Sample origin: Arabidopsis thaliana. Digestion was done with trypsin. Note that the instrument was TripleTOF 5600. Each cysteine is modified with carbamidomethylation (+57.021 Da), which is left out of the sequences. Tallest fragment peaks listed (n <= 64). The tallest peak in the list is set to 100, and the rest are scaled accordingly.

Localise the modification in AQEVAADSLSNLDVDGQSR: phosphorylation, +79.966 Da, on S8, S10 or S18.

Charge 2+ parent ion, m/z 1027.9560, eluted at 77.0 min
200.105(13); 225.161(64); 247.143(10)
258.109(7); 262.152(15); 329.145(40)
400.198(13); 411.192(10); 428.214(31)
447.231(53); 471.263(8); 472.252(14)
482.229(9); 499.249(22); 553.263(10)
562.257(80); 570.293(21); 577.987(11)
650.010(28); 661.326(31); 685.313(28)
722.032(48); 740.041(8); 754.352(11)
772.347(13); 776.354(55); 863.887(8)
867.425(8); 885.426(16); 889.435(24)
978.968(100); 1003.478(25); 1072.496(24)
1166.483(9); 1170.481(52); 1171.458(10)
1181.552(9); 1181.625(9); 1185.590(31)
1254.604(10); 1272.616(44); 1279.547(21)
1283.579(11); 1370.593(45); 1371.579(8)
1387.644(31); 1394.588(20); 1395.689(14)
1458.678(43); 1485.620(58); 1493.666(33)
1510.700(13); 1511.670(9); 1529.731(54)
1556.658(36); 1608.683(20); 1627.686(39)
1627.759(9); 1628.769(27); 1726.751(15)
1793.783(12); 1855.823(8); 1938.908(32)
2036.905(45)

The site is S10: AQEVAADSLS(ph)NLDVDGQSR. On the basis of b8 at 772.347, b9 at 885.426 and y10 at 1170.481, the site that fits is S10, not S8. The evidence from y4 at 447.231, y5 at 562.257 and y7 at 776.354 fits S10 and not S18.

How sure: near certain
Marked peaks: 262.152 (y2 +SR), 447.231 (y4 +GQ), 562.257 (y5 +D), 661.326 (y6 +V), 776.354 (y7 +D), 889.435 (y8 +L), 1003.478 (y9 +N), 1170.481 (y10 +S(ph)), 1283.579 (y11 +L), 1370.593 (y12 +S), 1485.620 (y13 +D), 1556.658 (y14 +A), 1627.686 (y15 +A), 1726.751 (y16 +V), 863.887 (y16++), 1855.823 (y17 +E), 200.105 (b2 +AQ), 329.145 (b3 +E), 428.214 (b4 +V), 499.249 (b5 +A), 570.293 (b6 +A), 685.313 (b7 +D), 772.347 (b8 +S), 885.426 (b9 +L), 1166.483 (b11 +S(ph)N), 1279.547 (b12 +L), 1394.588 (b13 +D), 1493.666 (b14 +V), 1608.683 (b15 +D), 1793.783 (b17 +GQ), 1072.496 (y10-H3PO4), 1185.590 (y11-H3PO4), 1272.616 (y12-H3PO4), 1387.644 (y13-H3PO4), 1458.678 (y14-H3PO4), 1529.731 (y15-H3PO4), 1628.769 (y16-H3PO4), 411.192 (b4-NH3), 482.229 (b5-NH3), 553.263 (b6-NH3), 867.425 (b9-H2O), 1395.689 (b14-H3PO4), 1510.700 (b15-H3PO4), 978.968 (p-H3PO4++), 258.109 (internal QE)